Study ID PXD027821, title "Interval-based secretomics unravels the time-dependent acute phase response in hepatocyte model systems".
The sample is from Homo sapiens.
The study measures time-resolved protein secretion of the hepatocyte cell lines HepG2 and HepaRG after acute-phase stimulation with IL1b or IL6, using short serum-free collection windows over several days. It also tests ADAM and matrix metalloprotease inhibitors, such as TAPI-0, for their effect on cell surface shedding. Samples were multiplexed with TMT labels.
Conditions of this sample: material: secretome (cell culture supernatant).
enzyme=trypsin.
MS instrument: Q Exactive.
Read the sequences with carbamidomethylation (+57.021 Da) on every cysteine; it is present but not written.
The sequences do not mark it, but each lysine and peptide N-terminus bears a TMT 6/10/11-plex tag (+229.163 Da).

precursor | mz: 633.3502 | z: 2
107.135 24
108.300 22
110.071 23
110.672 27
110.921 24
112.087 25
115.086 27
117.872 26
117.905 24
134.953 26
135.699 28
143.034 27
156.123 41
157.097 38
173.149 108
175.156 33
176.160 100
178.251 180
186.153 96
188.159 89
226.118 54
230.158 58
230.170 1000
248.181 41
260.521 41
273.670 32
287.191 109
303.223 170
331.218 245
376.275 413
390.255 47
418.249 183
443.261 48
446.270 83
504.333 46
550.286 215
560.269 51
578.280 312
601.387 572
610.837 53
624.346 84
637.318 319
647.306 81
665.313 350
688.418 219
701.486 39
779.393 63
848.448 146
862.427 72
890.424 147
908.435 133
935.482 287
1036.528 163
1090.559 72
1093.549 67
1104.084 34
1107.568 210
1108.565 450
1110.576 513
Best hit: TSCSPQK
Probability correct: 99%
Mods: only the fixed ones; Molecular formula: C47[13C]8H94N12[15N]2O17S; Calculated mass: 1264.6851 Da; Precursor error: +0.6 ppm; Matched intensity: 61%; Cleavages seen: 6 of 6; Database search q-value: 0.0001; Precursor neutral mass: 1264.686 Da
Fragment assignments: 376.28 [y1 +K] | 504.33 [y2 +Q] | 601.39 [y3 +P] | 688.42 [y4 +S] | 848.45 [y5 +C] | 935.48 [y6 +S] | 331.22 [b1 +T] | 418.25 [b2 +S] | 578.28 [b3 +C] | 665.31 [b4 +S] | 890.42 [b6 +PQ] | 560.27 [b3-18] | 647.31 [b4-18] | 303.22 [a1] | 390.26 [a2] | 550.29 [a3] | 637.32 [a4] | 862.43 [a6] | 624.35 [parent-18^2+] | 226.12 [internal PQ] | 230.17 [whole tag]